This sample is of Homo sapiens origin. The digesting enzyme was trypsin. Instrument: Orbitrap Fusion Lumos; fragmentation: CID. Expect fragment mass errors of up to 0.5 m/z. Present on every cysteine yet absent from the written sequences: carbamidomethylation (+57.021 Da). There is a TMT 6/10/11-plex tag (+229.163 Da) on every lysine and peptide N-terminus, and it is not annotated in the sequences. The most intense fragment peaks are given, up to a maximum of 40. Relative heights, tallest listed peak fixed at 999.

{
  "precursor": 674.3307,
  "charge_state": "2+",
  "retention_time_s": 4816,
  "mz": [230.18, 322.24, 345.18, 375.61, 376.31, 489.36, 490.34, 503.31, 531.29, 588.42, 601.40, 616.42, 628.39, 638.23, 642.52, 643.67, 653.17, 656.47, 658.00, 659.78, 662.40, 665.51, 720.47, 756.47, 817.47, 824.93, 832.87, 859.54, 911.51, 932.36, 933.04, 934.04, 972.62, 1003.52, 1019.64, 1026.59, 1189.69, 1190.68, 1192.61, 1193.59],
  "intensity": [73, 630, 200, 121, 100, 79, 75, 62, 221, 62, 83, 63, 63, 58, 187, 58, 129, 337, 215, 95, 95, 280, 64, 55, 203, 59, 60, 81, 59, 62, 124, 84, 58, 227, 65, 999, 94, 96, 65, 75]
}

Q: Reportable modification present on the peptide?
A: No, none to report.

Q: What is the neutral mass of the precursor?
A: Mass (neutral) 1346.647 Da, computed as (m/z − 1.00728) × 2.

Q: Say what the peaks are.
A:
* 322.24 = y2 +FR
* 720.47 = y6
* 817.47 = y7 +P
* 1003.52 = y8 +W
* 345.18 = b1 +D
* 531.29 = b2 +W
* 628.39 = b3 +P
* 911.51 = b6 +PGE
* 1026.59 = b7 +D
* 503.31 = a2
* 665.51 = parent-H2O^2+

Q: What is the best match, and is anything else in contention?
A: DWPPGEDFR, firm

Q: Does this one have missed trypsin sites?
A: Zero.

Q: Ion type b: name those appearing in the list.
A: b1, b2, b3, b6 and b7.

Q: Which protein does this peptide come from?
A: Lysine-specific demethylase 3A (KDM3A, Q9Y4C1), residues 1047 to 1055; the same sequence is also encoded elsewhere (other genes: 1).

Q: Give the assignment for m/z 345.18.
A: The ion b1 accounts for m/z 345.18: the first residue (D), charge 1+.